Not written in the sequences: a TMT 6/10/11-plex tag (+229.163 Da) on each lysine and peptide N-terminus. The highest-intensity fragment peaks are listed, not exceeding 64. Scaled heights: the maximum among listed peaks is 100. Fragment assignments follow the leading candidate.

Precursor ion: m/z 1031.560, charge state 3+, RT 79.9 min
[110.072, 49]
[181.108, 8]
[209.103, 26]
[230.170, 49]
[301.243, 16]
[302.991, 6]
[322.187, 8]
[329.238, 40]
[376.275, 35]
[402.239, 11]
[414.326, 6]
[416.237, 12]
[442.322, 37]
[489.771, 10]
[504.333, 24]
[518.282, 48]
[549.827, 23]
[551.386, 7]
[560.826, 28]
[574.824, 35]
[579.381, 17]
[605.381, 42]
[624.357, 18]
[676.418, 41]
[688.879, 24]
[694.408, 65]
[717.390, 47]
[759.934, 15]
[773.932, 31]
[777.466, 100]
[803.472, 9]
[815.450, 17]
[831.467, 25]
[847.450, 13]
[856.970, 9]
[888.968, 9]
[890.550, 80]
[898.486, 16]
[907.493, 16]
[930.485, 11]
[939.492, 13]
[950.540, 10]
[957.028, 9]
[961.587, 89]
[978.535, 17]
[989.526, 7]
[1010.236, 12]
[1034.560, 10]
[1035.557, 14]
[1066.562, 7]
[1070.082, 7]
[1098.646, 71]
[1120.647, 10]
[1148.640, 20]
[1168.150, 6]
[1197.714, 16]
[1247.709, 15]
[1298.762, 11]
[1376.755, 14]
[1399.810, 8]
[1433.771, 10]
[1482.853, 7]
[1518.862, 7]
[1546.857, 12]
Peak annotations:
376.28  y1 +K
504.33  y2 +Q
605.38  y3 +T
676.42  y4 +A
777.47  y5 +T
890.55  y6 +I
961.59  y7 +A
1098.65  y8 +H
549.83  y8++
1197.71  y9 +V
1298.76  y10 +T
1399.81  y11 +T
329.24  b1 +V
442.32  b2 +I
579.38  b3 +H
694.41  b4 +D
831.47  b5 +H
416.24  b5++
978.54  b6 +F
489.77  b6++
1035.56  b7 +G
518.28  b7++
1148.64  b8 +I
574.82  b8++
1247.71  b9 +V
624.36  b9++
1376.76  b10 +E
688.88  b10++
1433.77  b11 +G
717.39  b11++
1546.86  b12 +L
773.93  b12++
847.45  b13++ +M[Oxidation]
1066.56  b17++
1482.85  y12-CH4SO
888.97  b14-H2O++
939.49  b15-H2O++
301.24  a1
414.33  a2
551.39  a3
803.47  a5
950.54  a6
1120.65  a8
1518.86  a12
1010.24  prec-CH4SO+++
181.11  int HA-CO
209.10  int HA
322.19  int HAI
110.07  imm H
230.17  tag ion
Leading candidate: VIHDHFGIVEGLM[Oxidation]TTVHAITATQK (confidence 99%)
Modifications: oxidation on M13; Chemical formula: C133[13C]8H228N34[15N]2O39S; Calculated mass: 3091.6894 Da; Matched intensity: 89%; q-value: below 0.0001

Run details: In terms of species, the sample is from Equus caballus. Protease used: trypsin. The peptides were measured on Q Exactive HF.